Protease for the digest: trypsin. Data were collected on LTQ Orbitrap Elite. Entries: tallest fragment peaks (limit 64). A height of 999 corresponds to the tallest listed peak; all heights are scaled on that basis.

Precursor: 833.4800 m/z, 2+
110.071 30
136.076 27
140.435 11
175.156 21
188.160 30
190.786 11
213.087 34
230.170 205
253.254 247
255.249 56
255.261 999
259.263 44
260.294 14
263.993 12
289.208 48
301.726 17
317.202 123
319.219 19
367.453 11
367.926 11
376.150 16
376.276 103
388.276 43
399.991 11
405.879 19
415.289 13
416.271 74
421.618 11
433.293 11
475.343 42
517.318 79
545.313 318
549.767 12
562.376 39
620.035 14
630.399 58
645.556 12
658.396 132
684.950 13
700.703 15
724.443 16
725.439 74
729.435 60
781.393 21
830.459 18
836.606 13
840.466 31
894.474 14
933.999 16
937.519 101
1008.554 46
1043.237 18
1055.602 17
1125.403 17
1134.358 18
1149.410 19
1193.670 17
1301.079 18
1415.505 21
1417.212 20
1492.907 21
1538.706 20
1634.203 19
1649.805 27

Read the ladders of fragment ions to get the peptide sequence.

A neutral mass of 1664.945 Da follows from the precursor at m/z 833.4800 with charge 2+.

In the y series, reading runs from the C-terminus and begins at water plus a proton (19.018):
y1 376.276: +357.258 = K(+229.16)
y2 475.343: +99.067 = V
y3 562.376: +87.033 = S
y4 725.439: +163.063 = Y
y5 840.466: +115.027 = D
y6 937.519: +97.053 = P
y7 1008.554: +71.035 = A
From: last y ion; to: whole peptide (MH+); difference: 657.40 = a gap that this step does not resolve

The b-ion series, read from the N-terminus, with a start of 1.007 (one proton):
b1 317.202: +316.195 = S with the terminal +229.16
b2 416.271: +99.069 = V
b3 545.313: +129.042 = E
b4 658.396: +113.083 = L/I
b5 729.435: +71.039 = A

The matched peptide is (tmt)-SVEIAPDYSVK(tmt), calculated mass 1664.939 Da. The ladders do not distinguish L from I.

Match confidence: very strong
Peak annotations: 136.076 is imm Y, 230.170 is intact tag, 289.208 is a1, 317.202 is b1, 376.150 is PDY internal, 376.276 is y1, 388.276 is a2, 416.271 is b2, 475.343 is y2, 517.318 is a3, 545.313 is b3, 562.376 is y3, 630.399 is a4, 658.396 is b4, 725.439 is y4, 729.435 is b5, 840.466 is y5, 937.519 is y6, 1008.554 is y7